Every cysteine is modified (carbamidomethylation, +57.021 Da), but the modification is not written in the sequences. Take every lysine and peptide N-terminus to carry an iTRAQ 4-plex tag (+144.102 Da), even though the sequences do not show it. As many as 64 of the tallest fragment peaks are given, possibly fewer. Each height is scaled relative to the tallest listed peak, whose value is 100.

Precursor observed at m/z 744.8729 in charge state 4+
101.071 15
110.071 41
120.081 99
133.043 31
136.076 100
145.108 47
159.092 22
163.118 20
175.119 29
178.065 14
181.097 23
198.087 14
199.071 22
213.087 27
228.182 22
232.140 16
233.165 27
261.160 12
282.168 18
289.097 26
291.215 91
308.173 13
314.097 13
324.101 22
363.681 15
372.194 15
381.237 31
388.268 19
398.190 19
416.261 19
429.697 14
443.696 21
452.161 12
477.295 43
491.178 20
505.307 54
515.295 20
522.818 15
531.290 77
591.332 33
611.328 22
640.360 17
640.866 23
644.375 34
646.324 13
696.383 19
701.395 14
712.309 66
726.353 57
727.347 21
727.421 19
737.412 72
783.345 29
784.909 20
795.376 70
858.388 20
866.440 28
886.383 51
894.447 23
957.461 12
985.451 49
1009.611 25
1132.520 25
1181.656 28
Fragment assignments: immonium Q at 101.071; immonium H at 110.071; immonium F at 120.081; immonium C(cam) at 133.043; immonium Y at 136.076; cleaved tag at 145.108; immonium W at 159.092; int FI-CO at 233.165; int FI at 261.160; b1 at 282.168; int CQ at 289.097; y1 at 291.215; int YC at 324.101; b5++ at 363.681; b2 at 381.237; b6++ at 443.696; int YCQ at 452.161; y2 at 477.295; y5++ at 505.307; y7++ at 591.332; b4 at 611.328; y3 at 640.360; y8++ at 640.866; y9-NH3++ at 696.383; b5 at 726.353; y4 at 737.412; y10++ at 784.909; a6 at 858.388; y11++ at 866.440; b6 at 886.383; a7 at 957.461; b7 at 985.451; y5 at 1009.611; b8 at 1132.520; y7 at 1181.656
Peptide: HVTEDCVFIYCQVGDKPYWK (prob. 0.99)
Elemental formula: C128[13C]9H202N31[15N]3O36S2
Explained intensity: 63%
Bond coverage: 16 of 19
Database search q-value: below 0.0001
Source protein: Thioredoxin domain-containing protein 17 (Txndc17, Q9CQM5)
Residues: 59-78
Residues whose order the peaks leave open: T3-E4, C11-Q12, G14-D15

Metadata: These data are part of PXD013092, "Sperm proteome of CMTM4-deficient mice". Sample species: Mus musculus. The digestion used trypsin. Instrument used: Q Exactive.